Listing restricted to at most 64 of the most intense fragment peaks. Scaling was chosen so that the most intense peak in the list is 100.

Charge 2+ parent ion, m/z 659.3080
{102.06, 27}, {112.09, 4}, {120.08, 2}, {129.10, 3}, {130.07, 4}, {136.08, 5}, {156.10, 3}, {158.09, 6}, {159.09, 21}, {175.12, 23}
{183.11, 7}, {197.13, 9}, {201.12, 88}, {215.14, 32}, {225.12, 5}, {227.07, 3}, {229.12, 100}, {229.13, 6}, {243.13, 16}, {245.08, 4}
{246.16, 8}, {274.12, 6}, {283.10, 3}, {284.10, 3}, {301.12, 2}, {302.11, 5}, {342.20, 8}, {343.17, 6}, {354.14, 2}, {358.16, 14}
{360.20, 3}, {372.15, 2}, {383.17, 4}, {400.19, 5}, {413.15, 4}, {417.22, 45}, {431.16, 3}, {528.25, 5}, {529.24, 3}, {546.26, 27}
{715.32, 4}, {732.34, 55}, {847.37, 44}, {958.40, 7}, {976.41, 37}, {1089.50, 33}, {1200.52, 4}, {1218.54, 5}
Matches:
1. VELEDWEGNAR	0.99
Mods: none
Elemental formula: C56H84N16O21
Calculated mass: 1316.5997 Da
Precursor error: +1.3 ppm
Intensity explained: 93%
Bond coverage: 10 of 10
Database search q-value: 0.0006
Taxon: Mus musculus
Precursor neutral mass: 1316.601 Da
Matched peaks: b2 at 229.12 | a2 at 201.12 | y6 at 732.34 | y4 at 417.22 | y7 at 847.37 | y8 at 976.41 | y9 at 1089.50 | EL-CO internal at 215.14 | y5 at 546.26 | imm E at 102.06 | y1 at 175.12 | imm W at 159.09 | EL internal at 243.13 | y6-NH3++ at 358.16 | y2 at 246.16 | b3 at 342.20 | DW-CO internal at 274.12 | y3-NH3 at 343.17 | y1-NH3 at 158.09 | y2-NH3 at 229.13 | y10 at 1218.54 | EL-H2O internal at 225.12 | DW internal at 302.11 | y5-H2O at 528.25 | y4-NH3 at 400.19 | EDW-H2O internal at 413.15 | ED internal at 245.08 | imm R-NH3 at 112.09 | y6-NH3 at 715.32 | y10-H2O at 1200.52 | y5-NH3 at 529.24 | EDW internal at 431.16 | ED-H2O internal at 227.07 | EGN-H2O internal at 283.10 | y3 at 360.20 | EGNA internal at 372.15 | EGN internal at 301.12

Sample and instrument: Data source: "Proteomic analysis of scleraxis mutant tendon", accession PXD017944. The sample was obtained from Mus musculus. The sample: material: plantaris tendon; genotype: scleraxis mutant; treatment: mechanical overload; time: 14 days overload; extract: 4 M guanidine-HCl soluble fraction. Peptides were generated by digestion with trypsin. The mass spectrometer used for acquisition was Q Exactive.